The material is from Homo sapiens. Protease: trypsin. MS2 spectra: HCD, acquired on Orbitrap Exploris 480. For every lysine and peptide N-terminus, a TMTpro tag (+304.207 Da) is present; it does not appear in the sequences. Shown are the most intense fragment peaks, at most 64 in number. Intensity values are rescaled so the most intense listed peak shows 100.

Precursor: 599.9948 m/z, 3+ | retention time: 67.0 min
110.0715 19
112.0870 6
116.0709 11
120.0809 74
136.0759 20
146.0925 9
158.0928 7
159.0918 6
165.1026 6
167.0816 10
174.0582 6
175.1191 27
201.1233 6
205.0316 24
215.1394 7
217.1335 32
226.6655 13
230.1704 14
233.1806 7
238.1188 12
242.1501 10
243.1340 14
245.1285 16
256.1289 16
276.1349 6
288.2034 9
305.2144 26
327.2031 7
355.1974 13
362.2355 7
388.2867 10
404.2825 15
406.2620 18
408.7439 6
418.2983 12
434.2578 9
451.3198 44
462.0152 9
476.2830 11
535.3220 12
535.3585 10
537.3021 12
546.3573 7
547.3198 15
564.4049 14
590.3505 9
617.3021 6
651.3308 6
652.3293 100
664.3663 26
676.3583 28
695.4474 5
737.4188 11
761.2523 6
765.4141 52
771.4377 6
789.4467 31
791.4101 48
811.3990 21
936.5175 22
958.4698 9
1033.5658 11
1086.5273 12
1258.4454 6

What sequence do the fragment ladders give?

A precursor at m/z 599.9948 with charge 3+ means a neutral mass of 1796.963 Da.

From a start of water plus a proton (19.018), the y ions read from the C-terminal end:
y1 175.1191: +156.1013 = R
y2 288.2034: +113.0843 = L/I
y4 476.2830: +188.0796 = maybe G + M, or S + T; order not shown
y5 547.3198: +71.0368 = A
y6 676.3583: +129.0385 = E
y7 789.4467: +113.0884 = L/I
y8 936.5175: +147.0708 = F
y9 1033.5658: +97.0483 = P
Intact peptide (MH+) less the final y ion: 764.40 = unidentified residues

b series read N-terminus first; origin at a proton (1.007):
b1 406.2620: +405.2547 = T with the terminal +304.21
b2 537.3021: +131.0401 = M
b3 652.3293: +115.0272 = D
b4 765.4141: +113.0848 = L/I

Result: TMDLPFLEA<188.0796>LR, incomplete where a mass is shown. Leu and Ile weigh the same, so both are written L.

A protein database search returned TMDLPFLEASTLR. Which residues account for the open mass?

ST weighs 188.080, for the gap of 188.0796.
Whole peptide: calculated 1796.967 Da, measured 1796.963.

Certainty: 99%
Fragment annotation: y1 175.1191, y2 288.2034, y4 476.2830, y5 547.3198, y6 676.3583, y7 789.4467, y8 936.5175, y9 1033.5658, b1 406.2620, b2 537.3021, b3 652.3293, b4 765.4141, y1-NH3 158.0928, y7-H2O 771.4377, a4 737.4188, imm(R-NH3) 112.0870, imm(F) 120.0809, tag ion 305.2144